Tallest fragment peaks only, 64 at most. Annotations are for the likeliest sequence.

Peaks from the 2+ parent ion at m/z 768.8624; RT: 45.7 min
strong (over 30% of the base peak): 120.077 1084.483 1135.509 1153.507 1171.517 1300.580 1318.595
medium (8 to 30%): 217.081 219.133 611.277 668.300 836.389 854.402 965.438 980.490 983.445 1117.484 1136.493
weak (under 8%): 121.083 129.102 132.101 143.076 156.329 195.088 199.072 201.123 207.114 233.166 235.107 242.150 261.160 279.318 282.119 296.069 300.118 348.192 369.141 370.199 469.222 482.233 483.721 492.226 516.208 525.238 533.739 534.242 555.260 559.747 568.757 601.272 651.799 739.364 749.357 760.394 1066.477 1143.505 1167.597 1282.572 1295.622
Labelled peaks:
219.13 → y2
195.09 → b2
282.12 → b3
482.23 → b5
611.28 → b6
668.30 → b7
854.40 → b9
983.45 → b10
492.23 → b10++
1084.48 → b11
1171.52 → b12
1318.60 → b13
201.12 → y2-H2O
348.19 → y3-H2O
749.36 → b8-H2O
836.39 → b9-H2O
965.44 → b10-H2O
1066.48 → b11-H2O
533.74 → b11-H2O++
1153.51 → b12-H2O
1300.58 → b13-H2O
199.07 → internal-SE-H2O
207.11 → internal-SF-CO
217.08 → internal-SE
233.17 → internal-FL-CO
235.11 → internal-SF
261.16 → internal-FL
First choice: GHSVTEGVSETSFLS (prob. 99%)
Calculated monoisotopic mass: 1535.7104 Da
Error: -0.1 ppm
Explained intensity: 65%

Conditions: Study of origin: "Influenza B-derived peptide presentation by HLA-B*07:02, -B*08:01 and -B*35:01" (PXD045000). The sample was sourced from Homo sapiens. Sample details: strain: C1R.B*07:02; material: B-lymphoblastoid cells; genotype: transfected with HLA-B*07:02; treatment: uninfected; extract: HLA class I peptides immunopurified with W6/32 antibody; fraction: pool 7. Protease digestion: not performed. Mass spectrometer: Q Exactive.